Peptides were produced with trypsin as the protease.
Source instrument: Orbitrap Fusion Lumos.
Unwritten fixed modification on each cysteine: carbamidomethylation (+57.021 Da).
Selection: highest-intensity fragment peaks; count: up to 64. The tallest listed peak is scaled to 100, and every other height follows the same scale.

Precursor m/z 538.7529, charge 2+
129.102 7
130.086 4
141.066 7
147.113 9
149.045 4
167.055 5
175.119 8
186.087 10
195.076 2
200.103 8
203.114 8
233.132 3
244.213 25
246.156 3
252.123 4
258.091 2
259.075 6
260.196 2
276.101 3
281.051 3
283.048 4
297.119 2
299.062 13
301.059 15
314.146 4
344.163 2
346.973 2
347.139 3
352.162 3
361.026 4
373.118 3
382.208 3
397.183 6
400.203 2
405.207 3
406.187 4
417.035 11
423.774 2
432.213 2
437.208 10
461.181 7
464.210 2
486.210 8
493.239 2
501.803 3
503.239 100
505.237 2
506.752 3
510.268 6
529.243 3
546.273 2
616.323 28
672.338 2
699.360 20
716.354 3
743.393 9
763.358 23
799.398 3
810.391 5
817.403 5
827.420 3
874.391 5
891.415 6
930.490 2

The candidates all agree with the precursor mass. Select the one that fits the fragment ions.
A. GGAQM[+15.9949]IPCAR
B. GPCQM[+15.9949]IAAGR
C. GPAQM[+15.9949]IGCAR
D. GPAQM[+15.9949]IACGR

Final answer: A, GGAQM[+15.9949]IPCAR.

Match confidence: 99%
Fragment annotation: 503.239: y4, 616.323: y5, 763.358: y6, 699.360: y6-CH4SO, 186.087: b3, 486.210: y4-NH3, 200.103: internal AQ, 175.119: y1, 461.181: b5, 510.268: b6-CH4SO, 891.415: y7, 397.183: b5-CH4SO, 874.391: y7-NH3, 314.146: b4, 406.187: y3, 827.420: y7-CH4SO, 246.156: y2, 506.752: prec-CH4SO++, 276.101: internal QM[+15.9949], 347.139: internal AQM[+15.9949], 258.091: internal PC, 297.119: b4-NH3